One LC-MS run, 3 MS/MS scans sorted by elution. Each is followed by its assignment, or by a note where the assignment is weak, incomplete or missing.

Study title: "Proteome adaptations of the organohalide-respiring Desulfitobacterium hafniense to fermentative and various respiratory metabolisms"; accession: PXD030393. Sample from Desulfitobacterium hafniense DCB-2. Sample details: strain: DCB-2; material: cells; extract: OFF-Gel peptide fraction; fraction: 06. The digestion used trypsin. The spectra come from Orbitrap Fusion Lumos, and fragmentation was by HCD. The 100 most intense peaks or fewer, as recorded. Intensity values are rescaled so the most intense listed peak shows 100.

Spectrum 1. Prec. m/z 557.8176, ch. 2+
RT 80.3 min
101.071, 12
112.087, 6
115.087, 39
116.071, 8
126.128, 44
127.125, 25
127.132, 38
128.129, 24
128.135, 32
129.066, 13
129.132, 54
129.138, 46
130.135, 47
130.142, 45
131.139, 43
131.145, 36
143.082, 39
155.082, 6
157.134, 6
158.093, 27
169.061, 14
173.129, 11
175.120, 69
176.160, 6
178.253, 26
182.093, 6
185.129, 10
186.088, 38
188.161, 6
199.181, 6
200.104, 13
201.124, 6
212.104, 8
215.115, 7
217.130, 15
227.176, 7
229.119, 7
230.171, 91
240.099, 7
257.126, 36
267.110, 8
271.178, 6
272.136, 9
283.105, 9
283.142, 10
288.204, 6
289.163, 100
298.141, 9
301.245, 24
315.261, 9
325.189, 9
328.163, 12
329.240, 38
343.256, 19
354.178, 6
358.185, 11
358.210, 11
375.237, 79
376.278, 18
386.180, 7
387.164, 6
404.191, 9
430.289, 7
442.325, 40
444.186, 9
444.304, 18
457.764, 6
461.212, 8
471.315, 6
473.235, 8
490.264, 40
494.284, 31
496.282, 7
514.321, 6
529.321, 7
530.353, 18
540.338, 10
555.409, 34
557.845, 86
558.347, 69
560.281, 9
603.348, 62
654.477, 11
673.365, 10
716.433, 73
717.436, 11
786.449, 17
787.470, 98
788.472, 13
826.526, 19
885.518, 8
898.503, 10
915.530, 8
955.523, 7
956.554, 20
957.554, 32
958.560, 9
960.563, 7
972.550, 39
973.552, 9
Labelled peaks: 787.470 y7; 375.237 y3; 716.433 y6; 175.120 y1; 603.348 y5; 129.132 reporter; 130.135 reporter; 129.138 reporter; 130.142 reporter; 126.128 reporter; 131.139 reporter; 490.264 y4; 143.082 b2; 115.087 a2; 972.550 y9; 127.132 reporter; 131.145 reporter; 257.126 int AGQ; 128.135 reporter; 158.093 y1-17; 127.125 reporter; 128.129 reporter; 788.472 y7 iso1; 200.104 b3; 101.071 Q immonium; 328.163 b4; 717.436 y6 iso1; 358.210 y3-17; 898.503 y8-17; 973.552 y9 iso1; 473.235 y4-17; 915.530 y8; 955.523 y9-17; 288.204 y2; 112.087 R-17 immonium; 271.178 y2-17; 182.093 b3-18
Interpretation: AAGQALLDSLR
Estimated confidence: confident
Other possibilities: none found

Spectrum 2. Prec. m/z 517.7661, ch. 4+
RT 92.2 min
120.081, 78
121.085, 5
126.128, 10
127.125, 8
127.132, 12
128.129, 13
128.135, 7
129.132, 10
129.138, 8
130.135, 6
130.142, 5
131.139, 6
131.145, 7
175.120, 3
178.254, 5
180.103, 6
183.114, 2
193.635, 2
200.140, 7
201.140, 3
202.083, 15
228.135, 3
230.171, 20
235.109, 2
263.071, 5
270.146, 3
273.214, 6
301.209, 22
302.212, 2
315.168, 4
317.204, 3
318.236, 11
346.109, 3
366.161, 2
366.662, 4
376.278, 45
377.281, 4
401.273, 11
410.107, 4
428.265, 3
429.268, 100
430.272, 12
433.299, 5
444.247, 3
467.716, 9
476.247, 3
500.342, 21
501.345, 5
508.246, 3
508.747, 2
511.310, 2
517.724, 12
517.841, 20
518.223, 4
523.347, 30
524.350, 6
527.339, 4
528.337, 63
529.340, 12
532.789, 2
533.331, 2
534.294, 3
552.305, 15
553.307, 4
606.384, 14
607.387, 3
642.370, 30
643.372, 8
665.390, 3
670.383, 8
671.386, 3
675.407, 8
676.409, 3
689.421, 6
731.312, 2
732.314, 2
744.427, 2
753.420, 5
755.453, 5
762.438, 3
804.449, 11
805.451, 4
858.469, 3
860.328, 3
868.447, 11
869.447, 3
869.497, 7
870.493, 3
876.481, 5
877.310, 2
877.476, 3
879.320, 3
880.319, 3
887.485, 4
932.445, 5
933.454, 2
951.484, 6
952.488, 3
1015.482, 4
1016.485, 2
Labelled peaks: 429.268 b2; 120.081 F immonium; 528.337 b3; 376.278 y1; 523.347 y2; 301.209 b1; 500.342 a3; 230.171 whole tag; 202.083 int SN; 128.129 reporter; 529.340 b3 iso1; 127.132 reporter; 430.272 b2 iso1; 401.273 a2; 129.132 reporter; 126.128 reporter; 127.125 reporter; 675.407 b4; 129.138 reporter; 131.145 reporter; 128.135 reporter; 200.140 int QV-28; 524.350 y2 iso1; 131.139 reporter; 273.214 a1; 130.135 reporter; 130.142 reporter; 263.071 int M[+15.9949]D; 121.085 F immonium iso1; 932.445 y5; 876.481 b6; 501.345 a3 iso1; 377.281 y1 iso1; 315.168 int SNI; 1015.482 y6-64; 410.107 int DMM[+31.9898]; 762.438 b5; 676.409 b4 iso1; 228.135 int QV; 877.476 b6 iso1; 858.469 b6-18; 744.427 b5-18; 302.212 b1 iso1; 511.310 b3-17; 235.109 int FS; 1016.485 y6-64 iso1; 933.454 y5 iso1
Interpretation: [+229.1629]-AQVFSNIM[+15.9949]DMM[+31.9898]FK[+229.1629]
Estimated confidence: possible
Other possibilities: [+229.1629]-AQVFSNIM[+15.9949]DM[+31.9898]MFK[+229.1629] (unlikely)
Localization is not certain.

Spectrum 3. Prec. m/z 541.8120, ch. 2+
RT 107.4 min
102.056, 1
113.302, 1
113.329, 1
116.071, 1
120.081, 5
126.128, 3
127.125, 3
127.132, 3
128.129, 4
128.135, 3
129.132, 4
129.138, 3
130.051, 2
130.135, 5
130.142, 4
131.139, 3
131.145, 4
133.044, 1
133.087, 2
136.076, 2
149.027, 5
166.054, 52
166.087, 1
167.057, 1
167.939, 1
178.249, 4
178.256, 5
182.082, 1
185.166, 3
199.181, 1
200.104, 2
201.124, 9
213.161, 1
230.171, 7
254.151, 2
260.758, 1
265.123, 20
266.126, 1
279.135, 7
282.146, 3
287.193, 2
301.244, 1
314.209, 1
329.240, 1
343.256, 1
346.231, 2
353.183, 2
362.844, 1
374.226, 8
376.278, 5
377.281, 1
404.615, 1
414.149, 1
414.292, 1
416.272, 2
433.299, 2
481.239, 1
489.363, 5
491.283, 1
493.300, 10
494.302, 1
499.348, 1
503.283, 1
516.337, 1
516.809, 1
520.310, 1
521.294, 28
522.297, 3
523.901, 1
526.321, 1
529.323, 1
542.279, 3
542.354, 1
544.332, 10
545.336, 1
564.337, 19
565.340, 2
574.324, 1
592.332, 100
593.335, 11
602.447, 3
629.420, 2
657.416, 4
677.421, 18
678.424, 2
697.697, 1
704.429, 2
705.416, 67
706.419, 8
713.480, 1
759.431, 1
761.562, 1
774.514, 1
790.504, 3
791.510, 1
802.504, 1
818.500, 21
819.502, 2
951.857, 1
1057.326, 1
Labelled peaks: 592.332 b4; 705.416 b5; 166.054 y1; 521.294 b3; 818.500 b6; 265.123 y2; 564.337 a4; 677.421 a5; 593.335 b4 iso1; 493.300 a3; 201.124 y2-64; 374.226 b2; 706.419 b5 iso1; 230.171 whole tag; 130.135 reporter; 120.081 F immonium; 129.132 reporter; 128.129 reporter; 131.145 reporter; 130.142 reporter; 127.125 reporter; 128.135 reporter; 127.132 reporter; 185.166 int LV-28; 790.504 a6; 126.128 reporter; 131.139 reporter; 522.297 b3 iso1; 129.138 reporter; 346.231 a2; 287.193 b1; 678.424 a5 iso1; 819.502 b6 iso1; 565.340 a4 iso1; 167.057 y1 iso1; 102.056 y1-64; 503.283 b3-18; 791.510 a6 iso1; 213.161 int LV; 574.324 b4-18; 494.302 a3 iso1; 266.126 y2 iso1; 314.209 y3-64
Interpretation: [+229.1629]-GSFAILVM[+15.9949]
Estimated confidence: confident
Other possibilities: none found